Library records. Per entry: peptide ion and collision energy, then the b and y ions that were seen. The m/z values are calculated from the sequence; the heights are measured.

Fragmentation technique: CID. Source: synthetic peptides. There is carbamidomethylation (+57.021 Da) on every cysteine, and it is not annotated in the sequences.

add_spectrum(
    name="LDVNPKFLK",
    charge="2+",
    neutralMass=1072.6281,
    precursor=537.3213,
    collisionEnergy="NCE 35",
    peaks={229.118: (10, "b(2)"), 260.197: (2, "y(2)"), 328.187: (5, "b(3)"), 373.732: (4, "y(6)++"), 407.265: (7, "y(3)"), 407.727: (1, "b(7)++"), 423.266: (100, "y(7)++"), 442.230: (8, "b(4)"), 480.779: (24, "y(8)++"), 632.413: (52, "y(5)"), 667.377: (1, "b(6)"), 746.456: (27, "y(6)"), 814.446: (4, "b(7)"), 845.524: (16, "y(7)"), 927.530: (14, "b(8)"), 960.551: (4, "y(8)")}
)

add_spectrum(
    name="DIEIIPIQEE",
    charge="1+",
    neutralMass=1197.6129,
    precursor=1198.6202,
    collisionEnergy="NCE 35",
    peaks={405.162: (2, "y(3)"), 471.245: (4, "b(4)"), 584.329: (6, "b(5)"), 615.298: (100, "y(5)"), 681.382: (2, "b(6)"), 728.383: (9, "y(6)"), 794.466: (5, "b(7)"), 841.467: (4, "y(7)"), 922.524: (9, "b(8)"), 970.509: (4, "y(8)"), 1051.567: (21, "b(9)")}
)

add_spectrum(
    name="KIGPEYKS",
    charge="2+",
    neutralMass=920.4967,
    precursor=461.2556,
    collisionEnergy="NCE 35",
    peaks={234.145: (7, "y(2)"), 242.186: (21, "b(2)"), 299.208: (9, "b(3)"), 344.687: (2, "b(6)++"), 396.261: (7, "b(4)"), 397.208: (60, "y(3)"), 408.734: (51, "b(7)++"), 525.303: (60, "b(5)"), 526.251: (16, "y(4)"), 623.304: (9, "y(5)"), 680.325: (100, "y(6)"), 688.366: (95, "b(6)"), 793.409: (72, "y(7)"), 816.461: (23, "b(7)")}
)